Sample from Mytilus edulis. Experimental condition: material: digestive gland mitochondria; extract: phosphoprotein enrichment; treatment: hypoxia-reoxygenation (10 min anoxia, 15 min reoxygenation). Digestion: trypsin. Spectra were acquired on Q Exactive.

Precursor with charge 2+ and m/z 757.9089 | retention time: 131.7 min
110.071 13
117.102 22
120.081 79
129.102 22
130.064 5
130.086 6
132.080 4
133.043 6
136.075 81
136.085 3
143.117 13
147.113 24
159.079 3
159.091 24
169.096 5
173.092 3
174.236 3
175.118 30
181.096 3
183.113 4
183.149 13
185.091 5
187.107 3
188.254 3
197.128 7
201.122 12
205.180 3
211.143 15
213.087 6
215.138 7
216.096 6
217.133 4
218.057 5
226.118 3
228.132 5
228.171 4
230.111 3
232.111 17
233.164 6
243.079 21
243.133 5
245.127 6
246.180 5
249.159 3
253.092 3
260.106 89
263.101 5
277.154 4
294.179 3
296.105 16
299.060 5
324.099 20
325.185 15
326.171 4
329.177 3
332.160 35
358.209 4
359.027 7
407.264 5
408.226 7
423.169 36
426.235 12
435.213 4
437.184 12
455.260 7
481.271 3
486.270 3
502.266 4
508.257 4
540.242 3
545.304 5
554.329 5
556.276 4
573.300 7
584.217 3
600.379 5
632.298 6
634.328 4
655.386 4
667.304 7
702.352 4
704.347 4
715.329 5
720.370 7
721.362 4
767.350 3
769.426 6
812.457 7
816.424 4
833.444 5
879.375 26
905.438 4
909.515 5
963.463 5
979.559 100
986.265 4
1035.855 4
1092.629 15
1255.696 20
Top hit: VC[Carbamidomethyl]YLPLNTFFLK (0.98)
Modified residues: carbamidomethylation on C2; Elemental formula: C74H111N15O17S; Calculated monoisotopic mass: 1513.8003 Da; Bond coverage: 8 of 11; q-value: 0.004; Protein: FARP2 (MEDL_32706, A0A8S3SE99); Position in protein: 212-223; Taxon: Mytilus edulis; Residues whose order the peaks leave open: V1-C2, P5-L6, F10-L11
Ion assignments:
147.113,y1
407.264,y3
554.329,y4
655.386,y5
769.426,y6
979.559,y8
1092.629,y9
1255.696,y10
260.106,b2
423.169,b3
129.102,y1-H2O
130.086,y1-NH3
481.271,y8-H2O^2
232.111,a2
183.149,int. LP-CO
211.143,int. LP
216.096,int. NT
228.132,int. LN
249.159,int. YL-CO
277.154,int. YL
296.105,int. C[Carbamidomethyl]Y-CO
324.099,int. C[Carbamidomethyl]Y
325.185,int. PLN
408.226,int. FFL
426.235,int. PLNT
437.184,int. C[Carbamidomethyl]YL
573.300,int. PLNTF
720.370,int. PLNTFF
120.081,imm F
133.043,imm C(cam)
136.075,imm Y